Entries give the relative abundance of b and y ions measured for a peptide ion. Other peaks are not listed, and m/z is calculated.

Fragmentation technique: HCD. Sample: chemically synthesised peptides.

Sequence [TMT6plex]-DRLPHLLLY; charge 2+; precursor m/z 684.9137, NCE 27
295.165 (30) (y2)
345.197 (40) (b1)
424.751 (160) (b5^2+)
481.293 (450) (b6^2+)
501.298 (40) (b2)
537.835 (1000) (b7^2+)
594.377 (1000) (b8^2+)
614.382 (50) (b3)
755.445 (40) (y6)
848.494 (60) (b5)
868.529 (20) (y7)
961.578 (30) (b6)
1024.630 (40) (y8)
1074.662 (20) (b7)

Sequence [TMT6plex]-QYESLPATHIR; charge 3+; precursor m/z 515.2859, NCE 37
175.119 (240) (y1)
213.135 (20) (y3^2+)
263.658 (30) (y4^2+)
288.203 (90) (y2)
299.177 (20) (y5^2+)
347.703 (290) (y6^2+)
358.229 (240) (b1)
425.262 (70) (y3)
521.292 (280) (b2)
526.310 (250) (y4)
597.347 (320) (y5)
650.335 (430) (b3)
685.369 (20) (b10^2+)
694.399 (1000) (y6)
737.367 (720) (b4)
807.484 (20) (y7)
850.451 (120) (b5)
894.516 (20) (y8)

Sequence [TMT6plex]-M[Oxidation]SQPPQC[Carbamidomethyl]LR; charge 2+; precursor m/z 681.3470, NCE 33
175.119 (510) (y1)
288.203 (90) (y2)
377.206 (280) (b1)
385.703 (30) (y6^2+)
448.234 (90) (y3)
464.238 (130) (b2)
592.296 (850) (b3)
673.345 (390) (y5)
689.349 (40) (b4)
770.398 (1000) (y6)
898.456 (270) (y7)
914.460 (80) (b6)
985.488 (300) (y8)
1074.491 (30) (b7)
1187.575 (40) (b8)

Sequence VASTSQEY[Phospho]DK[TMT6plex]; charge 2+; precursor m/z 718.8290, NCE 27
171.113 (290) (b2)
258.145 (170) (b3)
359.193 (170) (b4)
376.276 (580) (y1)
491.303 (560) (y2)
496.220 (340) (y5^2+)
539.736 (510) (y6^2+)
590.260 (700) (y7^2+)
633.776 (920) (y8^2+)
669.295 (260) (y9^2+)
734.332 (1000) (y3)
863.375 (870) (y4)
1078.466 (670) (y6)

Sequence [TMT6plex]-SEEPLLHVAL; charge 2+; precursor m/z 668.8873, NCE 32
439.266 (60) (y4)
446.245 (10) (b2)
518.287 (1000) (b7^2+)
567.821 (330) (b8^2+)
575.287 (70) (b3)
603.340 (190) (b9^2+)
672.340 (10) (b4)
785.424 (130) (b5)
898.508 (370) (b6)
1035.567 (10) (b7)